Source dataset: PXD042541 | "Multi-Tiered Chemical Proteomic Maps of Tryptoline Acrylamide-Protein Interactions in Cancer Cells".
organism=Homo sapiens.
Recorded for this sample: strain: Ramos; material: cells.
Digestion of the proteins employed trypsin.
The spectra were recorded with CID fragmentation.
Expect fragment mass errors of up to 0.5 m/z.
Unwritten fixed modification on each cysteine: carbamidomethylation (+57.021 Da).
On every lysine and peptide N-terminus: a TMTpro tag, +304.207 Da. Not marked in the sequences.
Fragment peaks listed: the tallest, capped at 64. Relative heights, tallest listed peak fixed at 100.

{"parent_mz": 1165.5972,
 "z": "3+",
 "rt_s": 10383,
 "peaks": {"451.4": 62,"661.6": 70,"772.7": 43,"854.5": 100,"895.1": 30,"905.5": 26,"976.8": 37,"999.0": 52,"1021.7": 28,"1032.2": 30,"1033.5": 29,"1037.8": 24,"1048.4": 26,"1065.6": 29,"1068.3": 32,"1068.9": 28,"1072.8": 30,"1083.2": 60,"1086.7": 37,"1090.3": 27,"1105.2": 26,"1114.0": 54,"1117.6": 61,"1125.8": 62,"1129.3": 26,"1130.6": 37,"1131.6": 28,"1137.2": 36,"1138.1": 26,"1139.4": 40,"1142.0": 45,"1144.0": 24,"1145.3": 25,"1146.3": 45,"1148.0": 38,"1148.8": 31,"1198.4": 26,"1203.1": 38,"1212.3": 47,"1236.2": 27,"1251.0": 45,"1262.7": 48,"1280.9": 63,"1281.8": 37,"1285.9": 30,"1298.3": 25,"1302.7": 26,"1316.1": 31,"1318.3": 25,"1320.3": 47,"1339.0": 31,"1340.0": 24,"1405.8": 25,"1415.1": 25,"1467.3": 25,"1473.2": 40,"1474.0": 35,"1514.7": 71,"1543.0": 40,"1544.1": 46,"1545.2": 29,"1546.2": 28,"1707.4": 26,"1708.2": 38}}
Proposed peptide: VLGTLENGNLDLYFVDFGDN[+0.9840]GDCPLK (prob. 30%); or VLGTLEN[+0.9840]GNLDLYFVDFGDNGDCPLK (prob. 10%)
Observed mass: 3493.770 Da
Ion assignments (best match): y1 451.4 | y3 661.6 | y13 2+ 895.1 | y14 2+ 976.8 | y9 1280.9 | y9 isotope 1281.8 | b10 1316.1 | y11 1543.0 | b12 1544.1 | b12 isotope 1545.2 | b13 1707.4